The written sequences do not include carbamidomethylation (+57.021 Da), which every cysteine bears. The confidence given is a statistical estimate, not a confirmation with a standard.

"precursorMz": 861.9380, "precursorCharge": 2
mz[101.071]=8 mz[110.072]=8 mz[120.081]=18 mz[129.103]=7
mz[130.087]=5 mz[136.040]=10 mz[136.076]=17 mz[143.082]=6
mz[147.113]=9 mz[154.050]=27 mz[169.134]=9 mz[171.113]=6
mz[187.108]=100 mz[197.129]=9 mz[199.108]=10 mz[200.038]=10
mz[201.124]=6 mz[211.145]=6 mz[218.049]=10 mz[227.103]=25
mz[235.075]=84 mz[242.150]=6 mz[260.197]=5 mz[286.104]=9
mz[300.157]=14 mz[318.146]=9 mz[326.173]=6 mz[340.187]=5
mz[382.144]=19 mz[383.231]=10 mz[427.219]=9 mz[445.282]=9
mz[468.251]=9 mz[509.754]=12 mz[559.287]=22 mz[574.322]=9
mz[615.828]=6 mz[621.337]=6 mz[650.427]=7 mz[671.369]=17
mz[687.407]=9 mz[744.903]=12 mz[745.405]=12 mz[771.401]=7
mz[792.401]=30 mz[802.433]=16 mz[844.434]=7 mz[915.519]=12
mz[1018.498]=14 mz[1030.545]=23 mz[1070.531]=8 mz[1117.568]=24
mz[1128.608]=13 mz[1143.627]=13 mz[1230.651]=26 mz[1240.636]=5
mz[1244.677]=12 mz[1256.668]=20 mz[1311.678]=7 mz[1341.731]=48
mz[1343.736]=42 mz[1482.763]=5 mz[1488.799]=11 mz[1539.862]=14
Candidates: {"SM(ox)FPTLDIDIEGQLK": "almost certain, 99%"}
PTMs: oxidation on M2; Chemical formula: C76H123N17O26S; Theoretical neutral mass: 1721.8546 Da; Precursor error: +4.0 ppm; Share of listed intensity explained: 40%; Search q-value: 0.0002; Source protein: Adenylosuccinate synthetase isozyme 1 (ADSS1, A0A8V0Z059); Observed mass: 1721.861 Da; Residues the ladder does not order: S1-M2, G12-Q13
Fragment ions:
mz[101.071]=8(Q immonium) mz[110.072]=8(unknown) mz[120.081]=18(F immonium) mz[129.103]=7(y1-H2O)
mz[130.087]=5(y1-NH3) mz[136.040]=10(unknown) mz[136.076]=17(unknown) mz[143.082]=6(unknown)
mz[147.113]=9(y1) mz[154.050]=27(unknown) mz[169.134]=9(unknown) mz[171.113]=6(unknown)
mz[187.108]=100(unknown) mz[197.129]=9(unknown) mz[199.108]=10(unknown) mz[200.038]=10(unknown)
mz[201.124]=6(unknown) mz[211.145]=6(unknown) mz[218.049]=10(unknown) mz[227.103]=25(unknown)
mz[235.075]=84(b2) mz[242.150]=6(unknown) mz[260.197]=5(y2) mz[286.104]=9(unknown)
mz[300.157]=14(int IEG) mz[318.146]=9(b3-CH4SO) mz[326.173]=6(unknown) mz[340.187]=5(unknown)
mz[382.144]=19(b3) mz[383.231]=10(unknown) mz[427.219]=9(int PTLD) mz[445.282]=9(y4)
mz[468.251]=9(unknown) mz[509.754]=12(unknown) mz[559.287]=22(unknown) mz[574.322]=9(y5)
mz[615.828]=6(unknown) mz[621.337]=6(unknown) mz[650.427]=7(unknown) mz[671.369]=17(y12++)
mz[687.407]=9(y6) mz[744.903]=12(y13++) mz[745.405]=12(y13++ 13C) mz[771.401]=7(unknown)
mz[792.401]=30(unknown) mz[802.433]=16(y7) mz[844.434]=7(unknown) mz[915.519]=12(y8)
mz[1018.498]=14(unknown) mz[1030.545]=23(y9) mz[1070.531]=8(unknown) mz[1117.568]=24(unknown)
mz[1128.608]=13(unknown) mz[1143.627]=13(y10) mz[1230.651]=26(unknown) mz[1240.636]=5(unknown)
mz[1244.677]=12(y11) mz[1256.668]=20(unknown) mz[1311.678]=7(unknown) mz[1341.731]=48(y12)
mz[1343.736]=42(unknown) mz[1482.763]=5(unknown) mz[1488.799]=11(y13) mz[1539.862]=14(unknown)

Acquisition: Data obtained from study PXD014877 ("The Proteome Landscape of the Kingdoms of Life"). Sample conditions: organism: Gallus gallus; fraction: high-pH fraction 7. The digestion used trypsin. Fragmentation was carried out by HCD, with Q Exactive as the instrument.